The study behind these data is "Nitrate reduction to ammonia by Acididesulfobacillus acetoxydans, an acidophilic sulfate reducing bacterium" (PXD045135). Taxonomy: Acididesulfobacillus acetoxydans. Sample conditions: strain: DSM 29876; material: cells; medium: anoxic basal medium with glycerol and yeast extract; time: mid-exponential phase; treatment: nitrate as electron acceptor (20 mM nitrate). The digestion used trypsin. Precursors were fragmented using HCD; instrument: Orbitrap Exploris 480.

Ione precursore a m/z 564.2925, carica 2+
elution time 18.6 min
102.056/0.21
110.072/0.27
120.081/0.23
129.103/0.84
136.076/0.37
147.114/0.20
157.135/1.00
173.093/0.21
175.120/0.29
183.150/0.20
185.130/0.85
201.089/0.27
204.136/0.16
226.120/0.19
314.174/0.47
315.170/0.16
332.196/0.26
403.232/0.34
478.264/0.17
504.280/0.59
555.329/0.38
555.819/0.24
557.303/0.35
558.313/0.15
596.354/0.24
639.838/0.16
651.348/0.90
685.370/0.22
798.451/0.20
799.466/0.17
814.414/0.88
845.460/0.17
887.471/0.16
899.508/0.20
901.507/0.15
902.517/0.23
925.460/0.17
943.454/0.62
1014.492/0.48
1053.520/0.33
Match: LAEYFTAQGK
Conf.: 0.99
Calculated mass: 1126.5659 Da | Error: +4.1 ppm | Cleavages seen: 9 of 9 | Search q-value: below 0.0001 | Protein match: tRNA pseudouridine synthase B (truB, A0A8S0Y3X7) | Organism: Acididesulfobacillus acetoxydans | Measured neutral mass: 1126.570 Da
Fragment ions:
102.056/0.21 = imm(E)
110.072/0.27 = ?
120.081/0.23 = imm(F)
129.103/0.84 = y1-H2O
136.076/0.37 = imm(Y)
147.114/0.20 = y1
157.135/1.00 = a2
173.093/0.21 = internal TA
175.120/0.29 = ?
183.150/0.20 = ?
185.130/0.85 = b2
201.089/0.27 = internal AE
204.136/0.16 = y2
226.120/0.19 = ?
314.174/0.47 = b3
315.170/0.16 = y3-NH3
332.196/0.26 = y3
403.232/0.34 = y4
478.264/0.17 = ?
504.280/0.59 = y5
555.329/0.38 = ?
555.819/0.24 = ?
557.303/0.35 = ?
558.313/0.15 = ?
596.354/0.24 = ?
639.838/0.16 = ?
651.348/0.90 = y6
685.370/0.22 = ?
798.451/0.20 = ?
799.466/0.17 = ?
814.414/0.88 = y7
845.460/0.17 = ?
887.471/0.16 = ?
899.508/0.20 = ?
901.507/0.15 = ?
902.517/0.23 = ?
925.460/0.17 = ?
943.454/0.62 = y8
1014.492/0.48 = y9
1053.520/0.33 = ?